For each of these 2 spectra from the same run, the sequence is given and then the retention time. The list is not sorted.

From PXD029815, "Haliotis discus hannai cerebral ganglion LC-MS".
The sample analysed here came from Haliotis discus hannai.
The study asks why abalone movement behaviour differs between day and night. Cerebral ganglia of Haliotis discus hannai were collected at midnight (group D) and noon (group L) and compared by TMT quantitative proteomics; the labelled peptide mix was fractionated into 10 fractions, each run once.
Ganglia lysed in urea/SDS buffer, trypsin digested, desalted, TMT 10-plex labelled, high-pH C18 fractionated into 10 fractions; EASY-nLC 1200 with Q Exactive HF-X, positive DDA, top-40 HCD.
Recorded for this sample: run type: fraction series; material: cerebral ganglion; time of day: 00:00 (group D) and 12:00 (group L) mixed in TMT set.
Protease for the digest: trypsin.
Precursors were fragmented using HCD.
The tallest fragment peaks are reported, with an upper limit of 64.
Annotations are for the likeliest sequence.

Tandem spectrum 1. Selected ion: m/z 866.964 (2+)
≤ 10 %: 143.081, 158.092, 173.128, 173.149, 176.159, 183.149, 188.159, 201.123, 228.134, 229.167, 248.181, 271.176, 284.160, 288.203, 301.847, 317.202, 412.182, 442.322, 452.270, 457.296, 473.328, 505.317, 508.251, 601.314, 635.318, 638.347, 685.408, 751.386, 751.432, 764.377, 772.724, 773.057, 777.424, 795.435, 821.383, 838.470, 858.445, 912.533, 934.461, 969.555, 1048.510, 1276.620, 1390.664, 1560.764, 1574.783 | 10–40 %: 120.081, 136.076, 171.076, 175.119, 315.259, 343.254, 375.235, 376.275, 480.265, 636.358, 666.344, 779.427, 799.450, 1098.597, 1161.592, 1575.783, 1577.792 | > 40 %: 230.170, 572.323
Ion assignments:
y1 +R	175.119
y2 +L	288.203
y3 +S	375.235
y5 +ME	635.318
y7 +GE	821.383
y8 +L	934.461
y9 +N	1048.510
y10 +L	1161.592
y11 +D	1276.620
y12 +N	1390.664
b1 +[TMT6plex]-L	343.254
b2 +N	457.296
b3 +D	572.323
b4 +L	685.408
b5 +N	799.450
b6 +L	912.533
b7 +G	969.555
b8 +E	1098.597
y1-NH3	158.092
y2-NH3	271.176
a1	315.259
parent-NH3 2+	858.445
whole tag	230.170
Peptide matches:
#1 [TMT6plex]-LNDLNLGEMESLR (confidence 90%)
RT (min): 77.9

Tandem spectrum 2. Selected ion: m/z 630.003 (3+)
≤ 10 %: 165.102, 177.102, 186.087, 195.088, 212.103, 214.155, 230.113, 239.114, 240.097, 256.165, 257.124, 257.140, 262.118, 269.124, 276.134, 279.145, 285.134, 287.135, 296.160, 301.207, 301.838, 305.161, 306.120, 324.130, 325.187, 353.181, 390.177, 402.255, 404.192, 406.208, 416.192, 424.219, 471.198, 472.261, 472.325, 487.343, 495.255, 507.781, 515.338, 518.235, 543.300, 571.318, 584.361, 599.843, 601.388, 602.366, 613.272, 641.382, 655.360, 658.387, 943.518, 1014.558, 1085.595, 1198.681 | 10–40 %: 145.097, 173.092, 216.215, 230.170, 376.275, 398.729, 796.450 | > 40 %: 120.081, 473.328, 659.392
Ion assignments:
y1 +K[TMT6plex]	376.275
y2 +P	473.328
y3 +E	602.366
y4 +G	659.392
y5 +H	796.450
y5 2+	398.729
y6 +F	943.518
y6 2+	472.261
y7 +A	1014.558
y7 2+	507.781
y8 +A	1085.595
y8 2+	543.300
y9 +I	1198.681
y9 2+	599.843
b2 +TA	173.092
b3 +G	230.113
b4 +G	287.135
y3-H2O	584.361
y4-H2O	641.382
y10-NH3 2+	655.360
b3-H2O	212.103
b4-H2O	269.124
b5-H2O	416.192
a2	145.097
int(AGG)	186.087
int(HG)	195.088
int(IAA)	256.165
int(QQ)	257.124
int(FH-CO)	257.140
int(GGF)	262.118
int(FQ)	276.134
int(FH)	285.134
int(HGE-H2O)	306.120
int(HGE)	324.130
int(GGFQ)	390.177
int(FQQ)	404.192
int(FHGE)	471.198
imm(F)	120.081
whole tag	230.170
Peptide matches:
#1 TAGGFQQIAAFHGEPK[TMT6plex] (confidence 99%)
RT (min): 43.4